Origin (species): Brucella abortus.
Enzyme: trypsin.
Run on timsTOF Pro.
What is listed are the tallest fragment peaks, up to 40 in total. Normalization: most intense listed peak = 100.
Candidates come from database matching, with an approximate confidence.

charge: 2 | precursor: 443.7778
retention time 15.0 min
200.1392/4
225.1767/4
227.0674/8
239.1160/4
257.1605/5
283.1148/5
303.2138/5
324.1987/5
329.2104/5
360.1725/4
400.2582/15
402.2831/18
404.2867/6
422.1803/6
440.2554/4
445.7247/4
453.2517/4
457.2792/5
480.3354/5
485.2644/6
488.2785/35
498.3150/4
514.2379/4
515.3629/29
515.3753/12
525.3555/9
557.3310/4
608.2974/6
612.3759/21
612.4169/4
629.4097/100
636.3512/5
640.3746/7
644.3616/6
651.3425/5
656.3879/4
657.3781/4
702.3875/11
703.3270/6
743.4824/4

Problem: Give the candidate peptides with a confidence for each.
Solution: {"SGINIVKR": 0.99}

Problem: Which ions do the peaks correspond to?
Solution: 303.2138 y(2), 402.2831 y(3), 515.3629 y(4), 629.4097 y(5), 400.2582 y(7) 2+, 485.2644 b(5), 612.3759 y(5)-NH3

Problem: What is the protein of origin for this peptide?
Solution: Large ribosomal subunit protein uL24 (rplX, Q57CR9), residues 37 to 44.

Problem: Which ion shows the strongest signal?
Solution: The identity of the m/z 629.4097 peak is y(5): the last 5 residues (NIVKR), charge 1+.

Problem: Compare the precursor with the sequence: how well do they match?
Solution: Referenced to the computed m/z of 443.7771, the error is +1.6 ppm.

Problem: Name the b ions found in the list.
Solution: b5.